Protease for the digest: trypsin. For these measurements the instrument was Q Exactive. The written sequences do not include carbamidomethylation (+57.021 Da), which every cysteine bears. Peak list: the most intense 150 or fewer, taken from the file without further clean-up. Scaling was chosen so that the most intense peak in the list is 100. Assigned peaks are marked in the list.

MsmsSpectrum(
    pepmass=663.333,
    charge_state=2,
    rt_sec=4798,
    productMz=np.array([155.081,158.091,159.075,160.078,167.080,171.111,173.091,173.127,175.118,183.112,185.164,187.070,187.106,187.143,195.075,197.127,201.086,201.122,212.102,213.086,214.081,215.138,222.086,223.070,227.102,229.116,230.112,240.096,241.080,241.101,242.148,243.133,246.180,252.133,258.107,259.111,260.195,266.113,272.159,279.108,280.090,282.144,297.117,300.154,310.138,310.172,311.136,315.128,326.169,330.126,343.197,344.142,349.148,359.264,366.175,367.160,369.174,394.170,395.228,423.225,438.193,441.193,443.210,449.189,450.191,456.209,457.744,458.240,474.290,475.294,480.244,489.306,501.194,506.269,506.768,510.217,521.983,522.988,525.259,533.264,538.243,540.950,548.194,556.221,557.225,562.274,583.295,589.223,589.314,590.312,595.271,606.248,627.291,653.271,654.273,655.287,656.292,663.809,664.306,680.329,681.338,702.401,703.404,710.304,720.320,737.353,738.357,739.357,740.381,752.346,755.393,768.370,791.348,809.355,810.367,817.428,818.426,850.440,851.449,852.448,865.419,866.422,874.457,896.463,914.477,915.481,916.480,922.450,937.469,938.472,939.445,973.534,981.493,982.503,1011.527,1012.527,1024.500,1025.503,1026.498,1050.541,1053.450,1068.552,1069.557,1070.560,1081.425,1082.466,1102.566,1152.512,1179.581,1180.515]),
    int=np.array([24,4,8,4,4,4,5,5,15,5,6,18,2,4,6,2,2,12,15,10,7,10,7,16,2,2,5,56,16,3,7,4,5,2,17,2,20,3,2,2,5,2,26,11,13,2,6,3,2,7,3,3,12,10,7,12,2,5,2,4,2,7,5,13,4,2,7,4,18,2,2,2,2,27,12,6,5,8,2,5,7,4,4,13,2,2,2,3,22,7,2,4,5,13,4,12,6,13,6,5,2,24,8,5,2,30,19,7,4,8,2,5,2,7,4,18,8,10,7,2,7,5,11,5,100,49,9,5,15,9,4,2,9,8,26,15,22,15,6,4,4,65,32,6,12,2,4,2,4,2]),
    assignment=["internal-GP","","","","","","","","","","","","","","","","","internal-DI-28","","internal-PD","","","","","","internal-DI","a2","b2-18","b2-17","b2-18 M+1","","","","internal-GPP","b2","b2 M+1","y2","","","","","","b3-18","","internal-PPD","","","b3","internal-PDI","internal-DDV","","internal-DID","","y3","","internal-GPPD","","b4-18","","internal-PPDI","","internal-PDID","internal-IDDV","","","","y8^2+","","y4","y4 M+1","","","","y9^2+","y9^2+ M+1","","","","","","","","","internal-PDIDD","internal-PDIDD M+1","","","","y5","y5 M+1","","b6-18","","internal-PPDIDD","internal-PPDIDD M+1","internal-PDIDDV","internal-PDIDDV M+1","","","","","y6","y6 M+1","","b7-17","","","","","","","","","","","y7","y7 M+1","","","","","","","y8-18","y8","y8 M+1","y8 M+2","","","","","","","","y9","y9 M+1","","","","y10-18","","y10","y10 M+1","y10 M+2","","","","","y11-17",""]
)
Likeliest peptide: EQGPPDIDDVLK 0.99
PTMs: none | Calculated mass: 1324.6511 Da | Backbone bonds with an ion: 9 of 11 | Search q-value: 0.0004 | Observed mass: 1324.651 Da | Stretches of unproven order: E1-Q2, L11-K12